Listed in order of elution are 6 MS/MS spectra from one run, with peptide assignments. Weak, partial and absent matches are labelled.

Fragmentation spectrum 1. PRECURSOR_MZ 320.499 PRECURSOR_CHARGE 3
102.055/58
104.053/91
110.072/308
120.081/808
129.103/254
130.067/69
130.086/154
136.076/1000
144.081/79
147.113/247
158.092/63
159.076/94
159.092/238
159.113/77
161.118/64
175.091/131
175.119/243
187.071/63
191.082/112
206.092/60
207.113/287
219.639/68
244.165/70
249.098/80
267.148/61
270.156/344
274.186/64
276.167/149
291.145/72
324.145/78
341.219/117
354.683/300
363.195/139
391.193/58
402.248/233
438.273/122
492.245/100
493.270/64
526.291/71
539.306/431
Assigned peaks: y1 +R = 175.119 | y2 +V = 274.186 | y3 +Q = 402.248 | y4 +H = 539.306 | y4^2 = 270.156 | y5^2 +W = 363.195 | y1-NH3 = 158.092 | y5-NH3^2 = 354.683 | a2 = 207.113 | int WH = 324.145 | imm H = 110.072 | imm Y = 136.076 | imm W = 159.092
Proposed peptides:
* AYWHQVR, highly likely
Modifications: none

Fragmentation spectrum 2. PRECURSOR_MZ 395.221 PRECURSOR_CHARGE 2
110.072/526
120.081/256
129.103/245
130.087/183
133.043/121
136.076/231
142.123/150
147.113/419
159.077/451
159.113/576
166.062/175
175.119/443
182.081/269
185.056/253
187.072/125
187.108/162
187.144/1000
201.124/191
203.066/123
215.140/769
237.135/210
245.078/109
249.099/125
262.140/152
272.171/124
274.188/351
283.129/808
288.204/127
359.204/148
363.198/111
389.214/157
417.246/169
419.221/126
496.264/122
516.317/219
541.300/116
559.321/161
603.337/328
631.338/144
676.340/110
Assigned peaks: -
Proposed peptides: unidentified

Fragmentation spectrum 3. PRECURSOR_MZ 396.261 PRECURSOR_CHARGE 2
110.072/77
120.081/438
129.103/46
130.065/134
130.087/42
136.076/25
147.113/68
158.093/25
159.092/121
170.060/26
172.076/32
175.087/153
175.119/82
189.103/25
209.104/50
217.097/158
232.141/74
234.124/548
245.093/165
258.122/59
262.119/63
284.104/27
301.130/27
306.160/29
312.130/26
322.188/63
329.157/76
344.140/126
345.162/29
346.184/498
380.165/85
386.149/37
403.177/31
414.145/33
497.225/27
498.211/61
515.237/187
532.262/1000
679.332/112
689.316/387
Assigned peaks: -
Proposed peptides: unassigned

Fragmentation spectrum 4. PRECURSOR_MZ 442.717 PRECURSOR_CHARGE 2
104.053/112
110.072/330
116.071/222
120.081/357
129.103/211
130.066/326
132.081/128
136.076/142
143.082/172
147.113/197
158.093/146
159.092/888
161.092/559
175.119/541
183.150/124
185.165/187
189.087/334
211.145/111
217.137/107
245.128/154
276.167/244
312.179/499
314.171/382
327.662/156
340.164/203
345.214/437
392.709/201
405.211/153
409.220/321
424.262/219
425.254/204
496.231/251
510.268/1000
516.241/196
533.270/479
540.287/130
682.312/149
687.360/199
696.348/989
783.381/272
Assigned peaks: y1 +R = 175.119 | y3 +FS = 409.220 | y4 +T = 510.268 | y5 +W = 696.348 | y6 +S = 783.381 | b2 +TS = 189.087 | y1-NH3 = 158.093 | y2-NH3 = 245.128 | y5-NH3^2 = 340.164 | a2 = 161.092 | imm F = 120.081 | imm W = 159.092
Proposed peptides:
* TSWTFSR, highly likely
Modifications: none

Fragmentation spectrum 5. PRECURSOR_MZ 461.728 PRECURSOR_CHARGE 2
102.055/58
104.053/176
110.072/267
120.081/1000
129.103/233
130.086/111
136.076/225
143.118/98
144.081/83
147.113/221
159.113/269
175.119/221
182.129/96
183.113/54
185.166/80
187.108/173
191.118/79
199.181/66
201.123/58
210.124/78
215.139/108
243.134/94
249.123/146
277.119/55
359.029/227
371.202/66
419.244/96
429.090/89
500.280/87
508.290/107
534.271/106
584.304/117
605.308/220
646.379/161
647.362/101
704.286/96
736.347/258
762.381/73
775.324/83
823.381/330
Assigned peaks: y1 +R = 175.119 | y3 +ML = 419.244 | y4 +D = 534.271 | y5 +A = 605.308 | y6 +M = 736.347 | y7 +S = 823.381 | b2 +VS = 187.108 | a2 = 159.113 | imm M = 104.053
Proposed peptides:
* VSMADMLR, almost certain
Modifications: none

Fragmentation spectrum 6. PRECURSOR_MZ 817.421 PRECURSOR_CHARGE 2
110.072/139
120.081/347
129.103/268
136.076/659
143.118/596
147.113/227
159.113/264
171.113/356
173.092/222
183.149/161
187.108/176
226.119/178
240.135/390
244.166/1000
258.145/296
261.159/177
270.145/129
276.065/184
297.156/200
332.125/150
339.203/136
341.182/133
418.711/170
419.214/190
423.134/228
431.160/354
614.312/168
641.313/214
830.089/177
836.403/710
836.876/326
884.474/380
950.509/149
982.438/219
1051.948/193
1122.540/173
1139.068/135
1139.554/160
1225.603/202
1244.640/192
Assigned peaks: -
Proposed peptides: no peptide assigned

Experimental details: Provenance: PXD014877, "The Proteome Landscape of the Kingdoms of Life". The sample: organism: Gallus gallus; fraction: high-pH fraction 7. The proteins underwent trypsin digestion. The measurements used Q Exactive as the mass spectrometer and HCD for fragmentation.